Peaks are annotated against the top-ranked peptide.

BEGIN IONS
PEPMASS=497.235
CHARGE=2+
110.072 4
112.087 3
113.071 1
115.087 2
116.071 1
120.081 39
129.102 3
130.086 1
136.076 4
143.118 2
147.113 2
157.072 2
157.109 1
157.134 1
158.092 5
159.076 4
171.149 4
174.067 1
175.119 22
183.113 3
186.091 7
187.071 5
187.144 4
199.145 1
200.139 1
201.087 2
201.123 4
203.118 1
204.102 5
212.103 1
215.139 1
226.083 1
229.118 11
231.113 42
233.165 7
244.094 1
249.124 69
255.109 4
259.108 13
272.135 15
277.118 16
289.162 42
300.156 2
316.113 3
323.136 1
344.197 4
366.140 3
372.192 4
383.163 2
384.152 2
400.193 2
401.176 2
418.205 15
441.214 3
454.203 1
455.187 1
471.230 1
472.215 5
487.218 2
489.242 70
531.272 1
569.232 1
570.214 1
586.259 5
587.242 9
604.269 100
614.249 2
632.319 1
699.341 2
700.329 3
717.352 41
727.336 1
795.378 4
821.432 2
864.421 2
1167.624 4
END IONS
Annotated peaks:
immonium R-NH3: 112.087
immonium F: 120.081
y1-H2O: 157.109
y1-NH3: 158.092
internal-DA-CO: 159.076
y1: 175.119
internal-DA: 187.071
internal-AE: 201.087
internal-ID-CO: 201.123
internal-EN-H2O: 226.083
internal-ID: 229.118
internal-EN: 244.094
a2: 249.124
b2-H2O: 259.108
y2-NH3: 272.135
b2: 277.118
y2: 289.162
internal-IDA: 300.156
internal-DAE: 316.113
b3-H2O: 372.192
y3-H2O: 400.193
y3-NH3: 401.176
y3: 418.205
y4-H2O: 471.230
y4-NH3: 472.215
b4-H2O: 487.218
y4: 489.242
y5-H2O: 586.259
y5-NH3: 587.242
y5: 604.269
y6-H2O: 699.341
y6-NH3: 700.329
y6: 717.352
y7: 864.421
Sequence: EFIDAENR (confidence 99%)
Mods: none
Calculated monoisotopic mass: 992.4563 Da
Measured neutral mass: 992.455 Da
Stretches of unproven order: none

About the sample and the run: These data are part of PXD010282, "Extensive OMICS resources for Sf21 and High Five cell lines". Species in the dataset: Spodoptera frugiperda and Trichoplusia ni. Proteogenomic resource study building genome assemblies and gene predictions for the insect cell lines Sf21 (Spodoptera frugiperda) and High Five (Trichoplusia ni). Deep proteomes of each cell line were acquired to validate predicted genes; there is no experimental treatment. Recorded for this sample: strain: Sf21; material: cells; extract: tryptic peptides, high pH reversed-phase prefractionated; method: MaxQuant Andromeda peak list, HCD FTMS. The protease used was trypsin. Charge deconvolution was applied to those fragments whose charge was readable.